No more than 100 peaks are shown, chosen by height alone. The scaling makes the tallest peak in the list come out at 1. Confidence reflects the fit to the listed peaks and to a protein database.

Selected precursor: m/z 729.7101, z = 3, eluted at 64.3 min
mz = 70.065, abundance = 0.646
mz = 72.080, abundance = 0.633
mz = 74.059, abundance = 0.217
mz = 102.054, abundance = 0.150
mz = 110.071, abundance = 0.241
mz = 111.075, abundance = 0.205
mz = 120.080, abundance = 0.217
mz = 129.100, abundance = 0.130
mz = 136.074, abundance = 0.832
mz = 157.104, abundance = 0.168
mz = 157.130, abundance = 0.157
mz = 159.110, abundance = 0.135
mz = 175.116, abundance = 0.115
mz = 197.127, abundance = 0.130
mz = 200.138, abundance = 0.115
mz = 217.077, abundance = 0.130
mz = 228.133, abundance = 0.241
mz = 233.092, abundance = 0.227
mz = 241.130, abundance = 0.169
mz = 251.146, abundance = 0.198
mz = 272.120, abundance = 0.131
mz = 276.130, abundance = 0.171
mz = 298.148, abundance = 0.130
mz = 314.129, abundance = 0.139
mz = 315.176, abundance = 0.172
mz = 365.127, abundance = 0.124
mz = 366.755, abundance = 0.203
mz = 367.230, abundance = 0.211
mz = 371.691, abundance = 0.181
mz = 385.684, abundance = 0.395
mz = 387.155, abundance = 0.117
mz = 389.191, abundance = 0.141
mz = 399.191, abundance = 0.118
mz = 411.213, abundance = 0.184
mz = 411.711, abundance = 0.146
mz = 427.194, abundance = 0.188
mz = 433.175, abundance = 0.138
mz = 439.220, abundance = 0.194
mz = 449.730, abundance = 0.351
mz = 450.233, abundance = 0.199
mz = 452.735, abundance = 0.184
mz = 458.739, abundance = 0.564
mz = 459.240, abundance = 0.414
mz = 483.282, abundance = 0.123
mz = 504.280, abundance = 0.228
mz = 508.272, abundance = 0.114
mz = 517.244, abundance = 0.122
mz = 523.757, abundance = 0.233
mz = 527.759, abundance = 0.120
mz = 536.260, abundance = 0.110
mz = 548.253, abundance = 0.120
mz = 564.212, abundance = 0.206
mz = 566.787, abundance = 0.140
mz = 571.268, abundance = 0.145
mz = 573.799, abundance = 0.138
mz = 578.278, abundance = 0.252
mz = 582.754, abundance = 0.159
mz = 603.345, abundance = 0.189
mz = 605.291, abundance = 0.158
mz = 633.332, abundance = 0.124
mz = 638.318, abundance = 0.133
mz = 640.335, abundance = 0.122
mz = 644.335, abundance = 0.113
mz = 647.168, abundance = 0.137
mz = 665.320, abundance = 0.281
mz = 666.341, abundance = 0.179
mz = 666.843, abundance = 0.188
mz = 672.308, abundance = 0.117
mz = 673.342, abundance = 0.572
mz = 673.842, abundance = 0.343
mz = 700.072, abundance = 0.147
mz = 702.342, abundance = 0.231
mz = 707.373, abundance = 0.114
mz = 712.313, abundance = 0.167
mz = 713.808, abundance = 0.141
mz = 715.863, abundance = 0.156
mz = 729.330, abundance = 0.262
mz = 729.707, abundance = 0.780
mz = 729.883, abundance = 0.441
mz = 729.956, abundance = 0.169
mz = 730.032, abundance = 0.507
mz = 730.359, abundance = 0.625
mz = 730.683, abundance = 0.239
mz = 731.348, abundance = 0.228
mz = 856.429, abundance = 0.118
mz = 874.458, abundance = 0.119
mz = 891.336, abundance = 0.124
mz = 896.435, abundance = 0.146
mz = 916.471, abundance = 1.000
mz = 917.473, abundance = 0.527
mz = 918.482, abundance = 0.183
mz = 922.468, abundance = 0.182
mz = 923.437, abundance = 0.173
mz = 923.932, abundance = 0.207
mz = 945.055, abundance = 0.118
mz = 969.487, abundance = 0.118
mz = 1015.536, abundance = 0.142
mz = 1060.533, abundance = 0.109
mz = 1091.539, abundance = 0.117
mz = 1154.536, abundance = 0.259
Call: VHGVALDETYSVPDTVTVER 0.90
Modified residues: none; Monoisotopic mass: 2186.0855 Da; Precursor mass error: +10.5 ppm; Bond coverage: 7 of 19; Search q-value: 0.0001
Peaks accounted for:
916.471 y8
136.074 immonium Y
70.065 immonium P
72.080 immonium V
458.739 y8 2+
917.473 y8 M+1
459.240 y8 2+ M+1
449.730 y8-H2O 2+
1154.536 b11-H2O
110.071 immonium H
228.133 internal GVA
504.280 y4
74.059 immonium T
450.233 y8-H2O 2+ M+1
603.345 y5
411.213 b8 2+
452.735 b9-H2O 2+
918.482 y8 M+2
922.468 b9
102.054 immonium E
411.711 b8 2+ M+1
1015.536 y9
633.332 y11 2+
175.116 y1
508.272 y9 2+

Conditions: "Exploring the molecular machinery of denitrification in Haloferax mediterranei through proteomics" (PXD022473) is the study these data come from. Sample source (organism): Haloferax mediterranei ATCC 33500. Experimental condition: strain: R-4 (ATCC 33500); material: membrane fraction (detergent micelles); genotype: wild type; treatment: anaerobic with 50 mM nitrate (denitrifying); time: 6 days anaerobic incubation; medium: 20% salt water with 0.5% yeast extract; extract: Triton X-100 solubilised membrane proteins; method: reversed-phase peptide LC, positive ESI QTOF, Auto MS/MS. Digested with trypsin. Fragmentation method: CID.